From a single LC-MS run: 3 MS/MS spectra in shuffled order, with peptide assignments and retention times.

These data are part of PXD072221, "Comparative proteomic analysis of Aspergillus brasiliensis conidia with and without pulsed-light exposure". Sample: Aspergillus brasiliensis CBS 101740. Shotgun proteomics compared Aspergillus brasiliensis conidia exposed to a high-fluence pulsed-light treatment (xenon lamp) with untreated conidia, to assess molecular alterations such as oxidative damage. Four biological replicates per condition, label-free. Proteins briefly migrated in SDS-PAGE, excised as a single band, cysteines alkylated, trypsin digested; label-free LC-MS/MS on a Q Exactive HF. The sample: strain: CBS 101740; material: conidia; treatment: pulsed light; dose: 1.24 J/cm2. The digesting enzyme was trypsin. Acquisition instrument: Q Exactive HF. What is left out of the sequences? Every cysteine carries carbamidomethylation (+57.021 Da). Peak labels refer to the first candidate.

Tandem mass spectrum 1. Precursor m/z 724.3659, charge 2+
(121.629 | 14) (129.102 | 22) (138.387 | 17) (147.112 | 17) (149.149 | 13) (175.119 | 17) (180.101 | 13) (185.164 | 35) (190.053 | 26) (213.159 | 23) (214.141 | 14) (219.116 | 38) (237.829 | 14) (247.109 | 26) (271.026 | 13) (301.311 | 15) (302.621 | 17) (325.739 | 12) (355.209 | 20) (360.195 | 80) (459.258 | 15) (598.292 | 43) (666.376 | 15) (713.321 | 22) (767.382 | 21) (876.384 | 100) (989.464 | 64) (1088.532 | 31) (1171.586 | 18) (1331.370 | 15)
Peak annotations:
147.112 → y1
355.209 → y3
598.292 → y6
713.321 → y7
876.384 → y8
989.464 → y9
1088.532 → y10
213.159 → b2
360.195 → b3
459.258 → b4
129.102 → y1-18
185.164 → a2
219.116 → internal-M[+15.9949]V-28
247.109 → internal-M[+15.9949]V
Peptide call: VLM[+15.9949]VLYDGGEHAK - 0.99
RT: 32.1 min

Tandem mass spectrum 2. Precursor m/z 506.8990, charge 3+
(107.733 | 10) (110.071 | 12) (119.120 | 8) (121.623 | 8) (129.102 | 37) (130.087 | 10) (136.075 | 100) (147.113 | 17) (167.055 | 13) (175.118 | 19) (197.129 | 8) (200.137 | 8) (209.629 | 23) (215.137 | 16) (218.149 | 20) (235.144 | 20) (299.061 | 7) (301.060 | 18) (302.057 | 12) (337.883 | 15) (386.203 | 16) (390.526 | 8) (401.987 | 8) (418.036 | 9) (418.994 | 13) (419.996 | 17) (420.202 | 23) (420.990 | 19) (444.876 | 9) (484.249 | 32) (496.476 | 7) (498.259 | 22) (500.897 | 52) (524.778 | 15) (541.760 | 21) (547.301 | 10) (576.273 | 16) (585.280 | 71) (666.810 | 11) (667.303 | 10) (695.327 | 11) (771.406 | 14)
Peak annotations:
175.118 → y1
209.629 → y3(2+)
420.202 → y6(2+)
484.249 → y7(2+)
541.760 → y8(2+)
585.280 → y9(2+)
666.810 → y10(2+)
444.876 → y10(3+)
695.327 → y11(2+)
576.273 → y9-18(2+)
500.897 → precursor-18(3+)
136.075 → Imm-Y
Peptide call: EGYSDKYEESRR - 0.99
RT: 7.1 min

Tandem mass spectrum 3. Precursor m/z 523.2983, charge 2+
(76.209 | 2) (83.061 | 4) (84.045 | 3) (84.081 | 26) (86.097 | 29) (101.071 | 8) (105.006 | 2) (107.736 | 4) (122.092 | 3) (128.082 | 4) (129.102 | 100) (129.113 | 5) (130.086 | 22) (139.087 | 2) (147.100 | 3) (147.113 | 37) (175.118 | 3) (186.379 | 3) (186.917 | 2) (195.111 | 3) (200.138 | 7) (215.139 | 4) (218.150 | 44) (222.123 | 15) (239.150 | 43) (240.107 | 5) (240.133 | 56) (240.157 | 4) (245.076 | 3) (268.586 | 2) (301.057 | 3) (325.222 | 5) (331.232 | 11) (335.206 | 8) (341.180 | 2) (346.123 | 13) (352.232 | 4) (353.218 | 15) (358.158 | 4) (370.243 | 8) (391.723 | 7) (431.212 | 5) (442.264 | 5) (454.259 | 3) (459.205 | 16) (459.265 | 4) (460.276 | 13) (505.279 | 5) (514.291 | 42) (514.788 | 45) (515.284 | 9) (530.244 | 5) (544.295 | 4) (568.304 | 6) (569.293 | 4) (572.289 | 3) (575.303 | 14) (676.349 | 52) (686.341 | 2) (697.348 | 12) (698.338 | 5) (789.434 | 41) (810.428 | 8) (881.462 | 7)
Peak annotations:
147.113 → y1
218.150 → y2
331.232 → y3
460.276 → y4
575.303 → y5
676.349 → y6
789.434 → y7
459.265 → y8(2+)
370.243 → b3
129.102 → y1-18
130.086 → y1-17
200.138 → y2-18
442.264 → y4-18
239.150 → b2-18
240.133 → b2-17
352.232 → b3-18
353.218 → b3-17
454.259 → b4-17
568.304 → b5-18
569.293 → b5-17
697.348 → b6-18
698.338 → b6-17
810.428 → b7-18
881.462 → b8-18
101.071 → a1
514.291 → precursor-18(2+)
514.788 → precursor-17(2+)
215.139 → internal-IT
245.076 → internal-DE
346.123 → internal-TDE
358.158 → internal-DEI
459.205 → internal-ITDE
84.045 → Imm-E-18
84.081 → Imm-K-17
86.097 → Imm-L/I
Peptide call: QKITDEIAK - 0.99
RT: 15.2 min